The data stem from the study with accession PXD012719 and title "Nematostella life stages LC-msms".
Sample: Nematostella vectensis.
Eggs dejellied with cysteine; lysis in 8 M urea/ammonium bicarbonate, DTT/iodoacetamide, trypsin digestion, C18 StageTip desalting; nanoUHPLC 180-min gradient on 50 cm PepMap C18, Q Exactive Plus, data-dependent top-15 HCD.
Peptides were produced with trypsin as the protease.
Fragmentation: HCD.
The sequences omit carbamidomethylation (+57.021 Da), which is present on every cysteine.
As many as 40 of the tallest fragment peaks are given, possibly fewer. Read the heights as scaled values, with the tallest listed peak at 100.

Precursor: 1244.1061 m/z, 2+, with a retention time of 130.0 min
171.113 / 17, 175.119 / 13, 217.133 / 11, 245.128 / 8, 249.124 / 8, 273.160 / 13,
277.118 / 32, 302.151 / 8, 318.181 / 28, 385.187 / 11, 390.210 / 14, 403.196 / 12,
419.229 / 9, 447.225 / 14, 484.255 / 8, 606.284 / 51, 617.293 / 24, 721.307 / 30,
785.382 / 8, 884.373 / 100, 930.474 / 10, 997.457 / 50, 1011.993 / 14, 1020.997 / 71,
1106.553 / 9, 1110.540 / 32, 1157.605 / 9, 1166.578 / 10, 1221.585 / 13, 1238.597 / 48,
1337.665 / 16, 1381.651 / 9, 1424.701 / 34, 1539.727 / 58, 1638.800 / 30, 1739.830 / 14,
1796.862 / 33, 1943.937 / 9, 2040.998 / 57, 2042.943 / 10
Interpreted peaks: y1 +R at 175.119, y3 +TN at 390.210, y5 +SE at 606.284, y6 +D at 721.307, y7 +Y at 884.373, y8 +I at 997.457, y9 +L at 1110.540, y10 +Q at 1238.597, y11 +V at 1337.665, y12 +S at 1424.701, y13 +D at 1539.727, y14 +V at 1638.800, y15 +T at 1739.830, y16 +G at 1796.862, y17 +F at 1943.937, y18 +P at 2040.998, y18^2 at 1020.997, b2 +AV at 171.113, b3 +F at 318.181, b4 +E at 447.225, y10-NH3 at 1221.585, y18-H2O^2 at 1011.993, b9-H2O at 930.474, a4 at 419.229, internal PF-CO at 217.133, internal PF at 245.128, internal FE-CO at 249.124, internal FE at 277.118, internal PFG at 302.151, internal PFGT at 403.196, internal PFGTVD at 617.293
Possible peptides:
#1 AVFEPFGTVDSVQLIYDSETNR | secure
Modifications: none
Chemical formula: C111H167N27O38
Calculated monoisotopic mass: 2486.1965 Da
Cleavages seen: 18 of 21
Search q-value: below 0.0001
Source protein: RRM domain-containing protein (NEMVEDRAFT_v1g216000, A7SQW0)
Position in protein: 233-254
Protein's organism: Nematostella vectensis
Measured neutral mass: 2486.198 Da